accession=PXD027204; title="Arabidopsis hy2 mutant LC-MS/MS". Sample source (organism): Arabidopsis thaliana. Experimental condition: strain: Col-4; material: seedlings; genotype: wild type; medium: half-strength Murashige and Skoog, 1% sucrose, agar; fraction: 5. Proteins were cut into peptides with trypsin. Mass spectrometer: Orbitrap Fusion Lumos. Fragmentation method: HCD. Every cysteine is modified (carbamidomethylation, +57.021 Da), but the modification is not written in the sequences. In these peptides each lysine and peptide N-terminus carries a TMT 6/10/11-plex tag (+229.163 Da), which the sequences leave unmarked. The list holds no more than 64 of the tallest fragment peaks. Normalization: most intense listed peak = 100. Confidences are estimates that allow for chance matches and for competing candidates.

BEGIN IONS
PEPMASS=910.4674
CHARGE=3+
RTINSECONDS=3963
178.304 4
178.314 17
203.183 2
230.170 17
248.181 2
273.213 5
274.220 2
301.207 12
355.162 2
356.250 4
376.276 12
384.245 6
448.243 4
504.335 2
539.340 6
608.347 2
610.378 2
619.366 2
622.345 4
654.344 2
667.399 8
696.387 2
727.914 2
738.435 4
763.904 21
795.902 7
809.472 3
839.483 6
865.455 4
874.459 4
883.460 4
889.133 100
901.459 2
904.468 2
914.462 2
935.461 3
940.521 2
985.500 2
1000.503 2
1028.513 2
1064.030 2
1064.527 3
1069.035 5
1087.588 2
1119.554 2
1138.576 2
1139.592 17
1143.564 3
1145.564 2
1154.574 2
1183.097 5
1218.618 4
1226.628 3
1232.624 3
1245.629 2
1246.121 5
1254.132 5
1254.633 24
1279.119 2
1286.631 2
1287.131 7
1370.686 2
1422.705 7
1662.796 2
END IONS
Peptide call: AM[Oxidation]PNTLMFRPADGNETAGAYK (0.98)
Mods: oxidation on M2
Elemental formula: C113[13C]8H191N29[15N]2O36S2
Theoretical neutral mass: 2728.3719 Da
Precursor mass error: +3.1 ppm
Measured neutral mass: 2728.380 Da
Interpreted peaks:
| m/z | ion |
|---|---|
| 230.170 | whole tag |
| 273.213 | a1+ |
| 301.207 | b1+ |
| 376.276 | y1+ |
| 384.245 | b2-CH4SO+ |
| 448.243 | b2+ |
| 539.340 | y2+ |
| 610.378 | y3+ |
| 654.344 | b9++ |
| 667.399 | y4+ |
| 696.387 | b5-CH4SO+ |
| 738.435 | y5+ |
| 795.902 | b12++ |
| 809.472 | b6-CH4SO+ |
| 839.483 | y6+ |
| 889.133 | precursor-CH4SO+++ |
| 904.468 | precursor-H2O+++ |
| 985.500 | y16++ |
| 1087.588 | b8-CH4SO+ |
| 1139.592 | y9+ |
| 1422.705 | y12+ |